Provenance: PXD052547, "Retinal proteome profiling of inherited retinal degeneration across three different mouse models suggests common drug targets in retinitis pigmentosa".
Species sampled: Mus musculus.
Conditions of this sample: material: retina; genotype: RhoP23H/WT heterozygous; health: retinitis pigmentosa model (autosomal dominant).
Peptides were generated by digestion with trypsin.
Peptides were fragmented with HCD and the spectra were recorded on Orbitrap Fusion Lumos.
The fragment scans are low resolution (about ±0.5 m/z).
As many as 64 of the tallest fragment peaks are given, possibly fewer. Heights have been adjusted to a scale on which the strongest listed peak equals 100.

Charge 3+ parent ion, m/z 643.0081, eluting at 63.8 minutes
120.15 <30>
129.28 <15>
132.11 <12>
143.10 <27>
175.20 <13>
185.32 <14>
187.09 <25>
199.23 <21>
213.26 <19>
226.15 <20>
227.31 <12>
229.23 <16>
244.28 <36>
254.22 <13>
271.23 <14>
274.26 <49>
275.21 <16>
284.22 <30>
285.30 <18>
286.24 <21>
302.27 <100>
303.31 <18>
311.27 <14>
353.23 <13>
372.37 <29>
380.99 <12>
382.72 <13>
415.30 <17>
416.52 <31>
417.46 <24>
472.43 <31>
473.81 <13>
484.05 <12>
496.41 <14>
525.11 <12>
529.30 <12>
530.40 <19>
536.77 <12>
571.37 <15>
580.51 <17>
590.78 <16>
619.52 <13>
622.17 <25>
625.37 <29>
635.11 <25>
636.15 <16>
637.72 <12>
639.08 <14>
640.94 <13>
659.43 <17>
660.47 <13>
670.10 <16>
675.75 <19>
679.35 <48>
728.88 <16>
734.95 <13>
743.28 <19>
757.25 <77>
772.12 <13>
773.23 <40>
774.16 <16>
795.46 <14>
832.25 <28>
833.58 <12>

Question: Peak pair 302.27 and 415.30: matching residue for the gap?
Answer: The spacing of 113.03 matches leucine or isoleucine (L/I), whose residue mass is 113.08.

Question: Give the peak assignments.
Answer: {"244.28": "y2", "622.17": "y11++", "679.35": "y13++", "757.25": "y15++", "302.27": "b2", "415.30": "b3", "472.43": "b4", "571.37": "b5", "284.22": "b2-H2O", "274.26": "a2"}

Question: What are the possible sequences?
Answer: DWLGVGGPVLTPPQEHPK (confidence 99%)

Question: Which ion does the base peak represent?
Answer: The peak at m/z 302.27 is assigned to b2, which represents the first 2 residues (DW), charge 1+.